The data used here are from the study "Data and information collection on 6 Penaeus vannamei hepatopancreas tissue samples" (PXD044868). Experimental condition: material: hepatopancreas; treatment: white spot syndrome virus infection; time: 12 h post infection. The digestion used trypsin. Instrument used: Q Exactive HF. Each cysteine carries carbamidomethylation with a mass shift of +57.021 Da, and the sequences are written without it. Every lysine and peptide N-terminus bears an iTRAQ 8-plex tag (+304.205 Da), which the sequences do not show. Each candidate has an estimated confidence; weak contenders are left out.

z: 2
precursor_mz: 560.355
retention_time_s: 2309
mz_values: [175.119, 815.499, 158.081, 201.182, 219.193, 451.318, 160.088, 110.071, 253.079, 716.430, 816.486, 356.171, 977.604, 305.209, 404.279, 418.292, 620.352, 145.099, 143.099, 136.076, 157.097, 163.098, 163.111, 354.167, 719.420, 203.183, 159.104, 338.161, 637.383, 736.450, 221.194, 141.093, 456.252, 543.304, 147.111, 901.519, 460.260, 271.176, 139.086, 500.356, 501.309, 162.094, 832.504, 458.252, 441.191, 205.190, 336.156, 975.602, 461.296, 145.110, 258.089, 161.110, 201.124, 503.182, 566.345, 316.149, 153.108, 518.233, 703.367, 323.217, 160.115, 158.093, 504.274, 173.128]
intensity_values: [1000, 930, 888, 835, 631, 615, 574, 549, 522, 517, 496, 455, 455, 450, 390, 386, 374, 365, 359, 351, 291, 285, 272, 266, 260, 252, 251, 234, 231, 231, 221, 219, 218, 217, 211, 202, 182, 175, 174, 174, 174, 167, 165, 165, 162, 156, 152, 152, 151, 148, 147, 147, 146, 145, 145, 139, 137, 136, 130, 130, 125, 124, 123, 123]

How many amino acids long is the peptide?
Peptide length = 7 residues.

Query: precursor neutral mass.
That works out to 1118.695 Da: (m/z − 1.00728) × 2.

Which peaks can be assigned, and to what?
- y1, 175.119
- y4, 500.356
- y6, 716.430
- b1, 404.279
- b3, 620.352
- b4, 719.420
- b5, 832.504
- y1-NH3, 158.093
- y2-NH3, 271.176
- whole tag, 305.209

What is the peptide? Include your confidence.
#1 VSEVILR - fairly confident

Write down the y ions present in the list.
y1, y4 and y6.

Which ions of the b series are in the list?
b1, b3, b4 and b5.

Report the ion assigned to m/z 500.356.
m/z 500.356 is assigned as y4, that is, the last 4 residues (VILR), charge 1+.